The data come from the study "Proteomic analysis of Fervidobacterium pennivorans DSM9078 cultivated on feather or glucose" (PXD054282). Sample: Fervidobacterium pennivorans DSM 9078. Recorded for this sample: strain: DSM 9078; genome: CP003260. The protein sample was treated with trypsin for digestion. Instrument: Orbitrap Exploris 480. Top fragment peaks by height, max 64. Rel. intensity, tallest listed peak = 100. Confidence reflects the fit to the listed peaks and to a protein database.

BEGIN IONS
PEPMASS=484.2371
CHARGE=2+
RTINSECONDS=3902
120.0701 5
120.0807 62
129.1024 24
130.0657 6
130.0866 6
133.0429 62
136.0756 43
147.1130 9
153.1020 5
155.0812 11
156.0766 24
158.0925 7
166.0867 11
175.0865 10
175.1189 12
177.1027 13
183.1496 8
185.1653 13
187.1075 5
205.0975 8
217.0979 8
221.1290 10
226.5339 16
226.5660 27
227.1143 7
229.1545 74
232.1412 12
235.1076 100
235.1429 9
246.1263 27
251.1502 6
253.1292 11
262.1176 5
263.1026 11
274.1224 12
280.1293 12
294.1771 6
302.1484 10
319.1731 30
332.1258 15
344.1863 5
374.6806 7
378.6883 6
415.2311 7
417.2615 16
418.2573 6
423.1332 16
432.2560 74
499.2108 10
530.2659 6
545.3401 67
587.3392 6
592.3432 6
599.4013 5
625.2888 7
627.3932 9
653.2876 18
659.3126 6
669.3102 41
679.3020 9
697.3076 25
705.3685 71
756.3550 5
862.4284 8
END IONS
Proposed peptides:
1. DFC[Carbamidomethyl]ILSGR, 99%
Backbone bonds with an ion: 6 of 7 | Protein: Chloramphenicol acetyltransferase (Ferpe_1105, H9UCG6) | Protein positions: 49-56 | Organism: Fervidobacterium pennivorans | Termini: one end was not made by the enzyme
Fragment matches:
| m/z | ion |
|---|---|
| 175.12 | y1 |
| 232.14 | y2 |
| 319.17 | y3 |
| 432.26 | y4 |
| 545.34 | y5 |
| 705.37 | y6 |
| 263.10 | b2 |
| 423.13 | b3 |
| 158.09 | y1-NH3 |
| 302.15 | y3-NH3 |
| 415.23 | y4-NH3 |
| 344.19 | y6-H2O²⁺ |
| 235.11 | a2 |
| 246.13 | internal C[Carbamidomethyl]I-CO |
| 274.12 | internal C[Carbamidomethyl]I |
| 120.08 | F immonium |
| 133.04 | C(cam) immonium |